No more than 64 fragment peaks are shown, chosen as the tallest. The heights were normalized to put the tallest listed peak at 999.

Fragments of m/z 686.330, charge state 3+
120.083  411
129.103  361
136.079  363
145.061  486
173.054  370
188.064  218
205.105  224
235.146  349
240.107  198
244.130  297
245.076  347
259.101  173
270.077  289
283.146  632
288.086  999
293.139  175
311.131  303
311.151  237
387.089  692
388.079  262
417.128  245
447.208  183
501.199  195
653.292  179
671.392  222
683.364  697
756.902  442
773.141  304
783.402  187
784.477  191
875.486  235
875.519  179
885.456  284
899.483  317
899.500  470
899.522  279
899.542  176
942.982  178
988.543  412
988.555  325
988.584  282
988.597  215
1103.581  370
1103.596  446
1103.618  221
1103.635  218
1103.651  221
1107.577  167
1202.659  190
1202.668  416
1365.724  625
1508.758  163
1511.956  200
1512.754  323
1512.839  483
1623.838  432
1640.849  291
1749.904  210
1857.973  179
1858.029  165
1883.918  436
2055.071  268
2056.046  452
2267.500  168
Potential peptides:
* DGDEQFYVDLGRKETVW | almost certain, 99%
Elemental formula: C92H133N23O31
Calculated mass: 2055.9538 Da
Intensity explained: 38%
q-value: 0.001
From protein: HLA class II histocompatibility antigen, DQ alpha 1 chain (HLA-DQA1, P01909)
Protein positions: 53-69
Protein's organism: Homo sapiens
Neutral mass: 2055.968 Da
Residues the ladder does not order: D1-G2, G11-V16
Peak identities: {"120.08": "imm F", "136.08": "imm Y", "145.06": "a2", "173.05": "b2", "205.11": "y1", "270.08": "b3-H2O", "288.09": "b3", "417.13": "b4", "683.36": "y11²⁺", "756.90": "y12²⁺", "875.49": "y7", "885.46": "y14²⁺", "942.98": "y15²⁺", "988.56": "y8", "1103.58": "y9", "1202.66": "y10", "1365.72": "y11", "1512.75": "y12", "1623.84": "y13-NH3", "1640.85": "y13"}

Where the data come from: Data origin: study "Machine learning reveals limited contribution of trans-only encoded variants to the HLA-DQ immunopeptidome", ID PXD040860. Taxonomy: Homo sapiens. Conditions of this sample: run type: fraction series; strain: IHW09043; material: HLA-homozygous B lymphoblastoid cells; medium: RPMI with 15% fetal bovine serum and sodium pyruvate; extract: HLA-DQ-bound peptides (SPVL3 antibody affinity eluate); fraction: RP-HPLC fraction 24. Digestion: none; peptides measured without protease treatment. The mass spectrometer was TripleTOF 5600.